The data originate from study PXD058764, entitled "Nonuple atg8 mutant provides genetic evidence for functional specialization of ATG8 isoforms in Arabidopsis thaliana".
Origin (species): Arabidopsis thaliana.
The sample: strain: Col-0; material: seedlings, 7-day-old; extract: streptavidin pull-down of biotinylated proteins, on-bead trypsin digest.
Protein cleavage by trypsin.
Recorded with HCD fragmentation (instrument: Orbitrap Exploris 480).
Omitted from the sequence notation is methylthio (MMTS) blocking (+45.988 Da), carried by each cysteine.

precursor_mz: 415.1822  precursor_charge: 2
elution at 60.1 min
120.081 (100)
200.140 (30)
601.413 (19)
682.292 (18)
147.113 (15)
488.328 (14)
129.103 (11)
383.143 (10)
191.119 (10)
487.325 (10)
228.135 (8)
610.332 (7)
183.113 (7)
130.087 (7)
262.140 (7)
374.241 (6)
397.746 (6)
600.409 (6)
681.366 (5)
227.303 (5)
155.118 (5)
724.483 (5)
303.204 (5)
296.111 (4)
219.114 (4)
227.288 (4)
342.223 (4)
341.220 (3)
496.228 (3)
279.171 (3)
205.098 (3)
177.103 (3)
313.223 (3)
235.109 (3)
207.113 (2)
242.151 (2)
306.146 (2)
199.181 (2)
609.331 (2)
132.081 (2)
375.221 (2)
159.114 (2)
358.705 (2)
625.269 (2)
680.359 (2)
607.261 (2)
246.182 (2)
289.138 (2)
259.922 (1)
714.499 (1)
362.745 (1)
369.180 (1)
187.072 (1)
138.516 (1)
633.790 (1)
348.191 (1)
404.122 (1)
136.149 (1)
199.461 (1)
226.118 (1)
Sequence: FGEISCK
Estimated confidence: 0.99
Modifications: only the fixed ones; Chemical formula: C35H56N8O11S2; Cleavages seen: 6 of 6; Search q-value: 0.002; Measured neutral mass: 828.350 Da; Order taken from the database: none
Fragment annotation: 120.08 = immonium F; 129.10 = y1-H2O; 130.09 = y1-NH3; 147.11 = y1; 177.10 = a2; 187.07 = int. GE; 205.10 = b2; 296.11 = y2; 306.15 = a3; 383.14 = y3; 496.23 = y4; 607.26 = y5-H2O; 625.27 = y5; 682.29 = y6